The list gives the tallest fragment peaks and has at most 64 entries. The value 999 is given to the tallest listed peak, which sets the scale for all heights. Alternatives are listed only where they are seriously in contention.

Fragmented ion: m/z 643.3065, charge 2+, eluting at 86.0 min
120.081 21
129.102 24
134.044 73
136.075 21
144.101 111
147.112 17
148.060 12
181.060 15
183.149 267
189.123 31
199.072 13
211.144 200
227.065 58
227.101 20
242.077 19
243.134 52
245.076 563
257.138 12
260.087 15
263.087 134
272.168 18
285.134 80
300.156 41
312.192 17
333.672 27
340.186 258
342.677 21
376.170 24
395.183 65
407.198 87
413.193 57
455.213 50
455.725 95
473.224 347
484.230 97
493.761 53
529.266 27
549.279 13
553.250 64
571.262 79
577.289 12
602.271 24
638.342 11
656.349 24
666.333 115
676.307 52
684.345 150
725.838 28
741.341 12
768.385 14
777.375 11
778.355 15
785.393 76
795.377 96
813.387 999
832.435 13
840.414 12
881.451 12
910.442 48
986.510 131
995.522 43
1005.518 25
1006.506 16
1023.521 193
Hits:
1) HFQASLEPIED, probability 0.99
Elemental formula: C57H84N14O20
Theoretical neutral mass: 1284.5986 Da
Error: -0.1 ppm
Intensity explained: 84%
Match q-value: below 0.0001
Protein match: Tryptophanase (ABID13_005285, A0A3E2VBV3)
Residues: 453-463
Protein's organism: Enterocloster citroniae
Measured neutral mass: 1284.598 Da
Order not shown by the fragments: H1-F2
Peak annotations: y1 134.04, y2 263.09, y3 376.17, y4 473.22, y5 602.27, b2 285.13, b3 413.19, b4 484.23, b5 571.26, b6 684.35, b6++ 342.68, b7 813.39, b7++ 407.20, b8 910.44, b8++ 455.73, b9 1023.52, y2-H2O 245.08, y4-H2O 455.21, b3-H2O 395.18, b5-H2O 553.25, b6-H2O 666.33, b6-H2O++ 333.67, b7-H2O 795.38, b9-H2O 1005.52, b9-NH3 1006.51, a2 257.14, a6 656.35, a7 785.39, int. PI-CO 183.15, int. PI 211.14, int. EP 227.10, int. LE 243.13, int. LEP 340.19, immonium F 120.08

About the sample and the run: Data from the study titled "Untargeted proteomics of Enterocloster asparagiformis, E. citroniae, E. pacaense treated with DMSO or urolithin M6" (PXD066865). Sample details: material: cell lysate; treatment: vehicle (DMSO); time: 4 h. Protein digestion was performed with trypsin. Acquisition was done on Orbitrap Fusion.